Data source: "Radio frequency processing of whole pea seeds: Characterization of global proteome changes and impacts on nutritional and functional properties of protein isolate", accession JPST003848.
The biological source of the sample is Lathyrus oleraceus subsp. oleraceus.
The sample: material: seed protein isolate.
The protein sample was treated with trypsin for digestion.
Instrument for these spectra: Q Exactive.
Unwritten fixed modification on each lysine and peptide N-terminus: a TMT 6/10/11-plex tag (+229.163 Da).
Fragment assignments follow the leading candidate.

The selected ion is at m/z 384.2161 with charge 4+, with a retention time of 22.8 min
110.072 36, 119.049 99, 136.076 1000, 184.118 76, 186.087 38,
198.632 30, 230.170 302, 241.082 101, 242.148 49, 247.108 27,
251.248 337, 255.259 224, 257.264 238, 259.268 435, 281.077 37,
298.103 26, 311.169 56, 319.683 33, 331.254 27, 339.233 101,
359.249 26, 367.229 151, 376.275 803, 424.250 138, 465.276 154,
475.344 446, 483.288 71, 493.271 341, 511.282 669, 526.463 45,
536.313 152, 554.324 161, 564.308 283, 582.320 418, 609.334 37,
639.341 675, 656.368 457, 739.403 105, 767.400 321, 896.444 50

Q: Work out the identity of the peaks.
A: 376.28 [y1], 475.34 [y2], 367.23 [b1], 184.12 [b1 2+], 424.25 [b2], 511.28 [b3], 582.32 [b4], 639.34 [b5], 767.40 [b6], 896.44 [b7], 359.25 [y1-NH3], 493.27 [b3-H2O], 564.31 [b4-H2O], 311.17 [b5-H2O 2+], 339.23 [a1], 483.29 [a3], 554.32 [a4], 739.40 [a6], 186.09 [int GQ], 110.07 [Imm-H], 136.08 [Imm-Y], 230.17 [intact tag]

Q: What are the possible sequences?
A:
* HGSAGQEYVK [confident, 99%]